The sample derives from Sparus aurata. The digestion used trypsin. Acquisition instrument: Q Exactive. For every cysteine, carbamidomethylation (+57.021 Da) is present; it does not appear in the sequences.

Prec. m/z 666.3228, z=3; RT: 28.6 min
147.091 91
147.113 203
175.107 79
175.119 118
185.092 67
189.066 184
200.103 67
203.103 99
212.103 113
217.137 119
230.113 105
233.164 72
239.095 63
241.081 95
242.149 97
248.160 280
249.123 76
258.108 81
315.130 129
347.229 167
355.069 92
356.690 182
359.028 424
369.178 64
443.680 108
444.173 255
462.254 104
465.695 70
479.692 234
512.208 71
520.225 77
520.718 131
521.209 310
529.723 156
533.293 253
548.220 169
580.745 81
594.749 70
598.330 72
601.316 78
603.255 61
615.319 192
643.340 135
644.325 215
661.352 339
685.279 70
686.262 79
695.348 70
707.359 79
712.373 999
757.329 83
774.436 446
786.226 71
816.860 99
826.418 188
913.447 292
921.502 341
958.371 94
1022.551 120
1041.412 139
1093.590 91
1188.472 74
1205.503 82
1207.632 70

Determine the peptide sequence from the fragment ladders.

The precursor, m/z 666.3228 with charge state 3+, has neutral mass 1995.947 Da.

Take water plus a proton (19.018) as the start and read the y series from the C-terminus:
y1 147.113: +128.095 = K
y2 248.160: +101.047 = T
y3 347.229: +99.069 = V
y4 462.254: +115.025 = D
y5 533.293: +71.039 = A
y6 661.352: +128.059 = Q
y7 774.436: +113.084 = L/I
y8 921.502: +147.066 = F
y9 1022.551: +101.049 = T
y10 1093.590: +71.039 = A
y11 1207.632: +114.042 = N
MH+ exceeds the last y ion by 789.32, corresponding to unidentified residues

These steps get as far as [789.32]NATFLQADVTK, leaving the gaps open. L stands for leucine or isoleucine, which have the same mass.

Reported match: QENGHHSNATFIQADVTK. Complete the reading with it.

789.32 = QENGHHS (calculated 789.315)
Its calculated mass is 1995.940 Da, and the precursor gives 1995.947.

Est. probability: 99%
Peaks accounted for: 147.113: y(1), 200.103: int. QA, 230.113: a(2), 241.081: b(2)-NH3, 242.149: int. IQ, 248.160: y(2), 249.123: int. TF, 258.108: b(2), 315.130: int. QAD, 347.229: y(3), 443.680: b(8)-H2O(2+), 444.173: b(8)-NH3(2+), 462.254: y(4), 479.692: b(9)-NH3(2+), 529.723: b(10)-H2O(2+), 533.293: y(5), 548.220: b(5)-H2O, 603.255: b(11)-H2O(2+), 643.340: y(6)-H2O, 644.325: y(6)-NH3, 661.352: y(6), 685.279: b(6)-H2O, 686.262: b(6)-NH3, 707.359: y(13)-H2O(2+), 774.436: y(7), 816.860: b(15)-H2O(2+), 921.502: y(8), 958.371: b(9)-NH3, 1022.551: y(9), 1093.590: y(10), 1205.503: b(11)-H2O, 1207.632: y(11)